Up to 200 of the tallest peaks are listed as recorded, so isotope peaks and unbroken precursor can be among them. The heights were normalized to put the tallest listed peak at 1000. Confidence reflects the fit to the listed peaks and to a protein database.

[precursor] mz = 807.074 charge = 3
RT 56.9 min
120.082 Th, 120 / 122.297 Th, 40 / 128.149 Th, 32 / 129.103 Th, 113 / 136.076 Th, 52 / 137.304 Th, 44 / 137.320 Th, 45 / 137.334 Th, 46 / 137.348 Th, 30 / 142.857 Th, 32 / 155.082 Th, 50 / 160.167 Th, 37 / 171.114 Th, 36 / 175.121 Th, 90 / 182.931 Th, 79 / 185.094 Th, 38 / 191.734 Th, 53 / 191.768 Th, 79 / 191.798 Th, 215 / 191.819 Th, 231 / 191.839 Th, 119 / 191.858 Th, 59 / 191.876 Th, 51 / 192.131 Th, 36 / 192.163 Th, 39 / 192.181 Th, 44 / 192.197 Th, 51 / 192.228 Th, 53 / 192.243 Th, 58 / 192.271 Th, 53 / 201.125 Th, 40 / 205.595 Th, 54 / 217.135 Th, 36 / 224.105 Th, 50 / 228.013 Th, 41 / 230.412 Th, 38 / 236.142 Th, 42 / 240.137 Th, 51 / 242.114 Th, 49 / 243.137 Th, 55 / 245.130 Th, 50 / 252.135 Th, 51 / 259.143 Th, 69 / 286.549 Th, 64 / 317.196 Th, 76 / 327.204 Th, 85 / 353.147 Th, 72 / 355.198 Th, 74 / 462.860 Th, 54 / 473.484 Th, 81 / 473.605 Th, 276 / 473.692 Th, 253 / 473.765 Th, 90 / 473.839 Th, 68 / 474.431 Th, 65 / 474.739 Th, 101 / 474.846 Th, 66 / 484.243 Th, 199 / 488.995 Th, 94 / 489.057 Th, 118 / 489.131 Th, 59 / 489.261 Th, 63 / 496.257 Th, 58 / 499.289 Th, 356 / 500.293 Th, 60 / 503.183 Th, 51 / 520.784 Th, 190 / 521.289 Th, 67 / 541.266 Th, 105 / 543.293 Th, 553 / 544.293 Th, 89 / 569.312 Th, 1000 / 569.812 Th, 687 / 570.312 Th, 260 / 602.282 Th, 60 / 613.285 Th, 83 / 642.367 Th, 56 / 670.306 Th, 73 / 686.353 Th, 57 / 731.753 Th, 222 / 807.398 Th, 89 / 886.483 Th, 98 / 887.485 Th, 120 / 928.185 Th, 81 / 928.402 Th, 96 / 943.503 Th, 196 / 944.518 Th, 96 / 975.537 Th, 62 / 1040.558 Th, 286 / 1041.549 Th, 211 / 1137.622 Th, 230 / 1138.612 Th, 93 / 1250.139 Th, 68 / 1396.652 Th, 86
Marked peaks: 175.121 y1, 317.196 y3, 543.293 y5, 642.367 y6, 886.483 y8, 943.503 y9, 1040.558 y10, 520.784 y10²⁺, 1137.622 y11, 569.312 y11²⁺, 541.266 b6, 670.306 b7, 353.147 b4-H2O, 224.105 int(PSG-H2O), 242.114 int(PSG), 252.135 int(PPG), 355.198 int(PSGI), 484.243 int(PSGIE), 496.257 int(PPGPF), 613.285 int(PSGLEE), 120.082 imm. F, 521.289 y10²⁺+i, 544.293 y5+i, 569.812 y11²⁺+i, 570.312 y11²⁺+2i
Hits:
1. GEPSGIEPSGLEEPPGPFVPEAAR, 0.90
Mods: none
Formula: C107H163N27O37
Calculated monoisotopic mass: 2418.1703 Da
Share of listed intensity explained: 46%
Cleavages seen: 10 of 23
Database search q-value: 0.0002
Source protein: LIM domain-containing protein ajuba (AJUBA, Q96IF1)
Protein's organism: Homo sapiens
Neutral mass: 2418.200 Da
Order taken from the database: G1-I6, P8-E13, P17-F18, P20-E21

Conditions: The sample derives from Homo sapiens. Experimental condition: strain: HEK293T; material: cells; genotype: stable expression of C-terminal SFB-tagged SLX4IP; treatment: mitomycin C; dose: 100 ng/ml; time: 24 h; extract: tandem affinity purification (streptavidin and S-protein beads). Cleavage enzyme: trypsin. The spectra come from Q Exactive, and fragmentation was by HCD.